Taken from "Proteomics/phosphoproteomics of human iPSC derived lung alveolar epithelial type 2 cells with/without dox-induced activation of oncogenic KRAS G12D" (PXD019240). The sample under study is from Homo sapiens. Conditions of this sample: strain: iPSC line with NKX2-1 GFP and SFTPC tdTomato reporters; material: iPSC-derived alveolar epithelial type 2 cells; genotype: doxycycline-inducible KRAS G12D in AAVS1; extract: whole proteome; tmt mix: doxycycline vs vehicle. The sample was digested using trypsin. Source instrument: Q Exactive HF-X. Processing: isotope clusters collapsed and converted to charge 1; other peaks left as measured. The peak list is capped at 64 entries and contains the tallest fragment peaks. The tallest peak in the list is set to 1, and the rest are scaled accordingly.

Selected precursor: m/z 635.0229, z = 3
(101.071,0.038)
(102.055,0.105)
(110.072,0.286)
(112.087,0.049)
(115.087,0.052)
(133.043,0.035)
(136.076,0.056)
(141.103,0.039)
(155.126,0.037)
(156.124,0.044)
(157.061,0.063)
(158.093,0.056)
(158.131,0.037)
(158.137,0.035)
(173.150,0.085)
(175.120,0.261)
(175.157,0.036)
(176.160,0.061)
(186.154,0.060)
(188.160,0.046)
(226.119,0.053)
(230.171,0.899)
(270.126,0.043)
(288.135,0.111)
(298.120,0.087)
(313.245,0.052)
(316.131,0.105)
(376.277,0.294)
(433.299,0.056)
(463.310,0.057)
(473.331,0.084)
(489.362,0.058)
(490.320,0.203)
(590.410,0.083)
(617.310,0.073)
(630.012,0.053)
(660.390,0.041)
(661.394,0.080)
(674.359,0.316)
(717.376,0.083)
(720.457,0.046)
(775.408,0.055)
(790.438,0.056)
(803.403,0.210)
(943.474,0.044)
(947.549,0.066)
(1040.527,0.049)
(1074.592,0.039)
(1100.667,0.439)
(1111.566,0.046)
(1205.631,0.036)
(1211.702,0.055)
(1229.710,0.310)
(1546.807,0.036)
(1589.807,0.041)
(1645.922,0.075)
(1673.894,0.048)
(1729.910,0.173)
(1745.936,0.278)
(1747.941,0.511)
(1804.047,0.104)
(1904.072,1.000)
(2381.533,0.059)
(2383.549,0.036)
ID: [TMT6plex]-TK[Succinyl]DEPQRETLK[TMT6plex]
Confidence: 85%
PTMs: a TMT 6/10/11-plex tag on the N-terminus, succinylation on K2 and a TMT 6/10/11-plex tag on K11
Chemical formula: C76[13C]8H141N19[15N]2O28
Calculated monoisotopic mass: 1902.0464 Da
Precursor error: +0.2 ppm
Bonds covered: 5 of 10
Protein match: CD9 antigen (CD9, P21926)
Neutral mass: 1902.047 Da
Residues the ladder does not order: T1-D3, P5-E8
Explained peaks: 376.28: y1+ +K[TMT6plex], 489.36: y2+ +L, 590.41: y3+ +T, 1100.67: y7+, 1229.71: y8+ +E, 674.36: b3+ +[TMT6plex]-TK[Succinyl]D, 803.40: b4+ +E, 1211.70: y8-H2O+, 775.41: a4+, 101.07: Q immonium, 102.06: E immonium, 112.09: R-NH3 immonium, 230.17: whole tag